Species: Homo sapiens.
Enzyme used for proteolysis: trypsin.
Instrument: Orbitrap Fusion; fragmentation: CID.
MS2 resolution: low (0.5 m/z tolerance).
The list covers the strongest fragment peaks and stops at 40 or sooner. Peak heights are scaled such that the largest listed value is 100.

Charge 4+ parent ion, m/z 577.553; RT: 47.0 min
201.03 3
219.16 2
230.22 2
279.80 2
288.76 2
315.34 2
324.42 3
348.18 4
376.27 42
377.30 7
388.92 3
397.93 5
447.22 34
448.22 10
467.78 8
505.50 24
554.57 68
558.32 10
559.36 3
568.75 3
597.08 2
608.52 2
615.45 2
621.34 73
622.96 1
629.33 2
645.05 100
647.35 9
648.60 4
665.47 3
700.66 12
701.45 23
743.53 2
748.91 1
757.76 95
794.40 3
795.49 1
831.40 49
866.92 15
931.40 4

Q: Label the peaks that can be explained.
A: {"376.27": "y1+", "447.22": "y2+", "647.35": "y4+", "324.42": "y4++", "794.40": "y5+", "397.93": "y5++", "743.53": "b4+", "665.47": "b9++", "700.66": "b10++", "757.76": "b11++", "831.40": "b12++", "866.92": "b13++", "931.40": "b14++", "558.32": "y3-H2O+", "377.30": "y1+ iso1", "448.22": "y2+ iso1", "795.49": "y5+ iso1"}

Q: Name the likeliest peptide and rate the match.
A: [+229.1629]-EC[+57.0215]HSMLDINALFAEAK[+229.1629] (prob. 99%)

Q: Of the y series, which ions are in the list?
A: y1, y2, y4 and y5.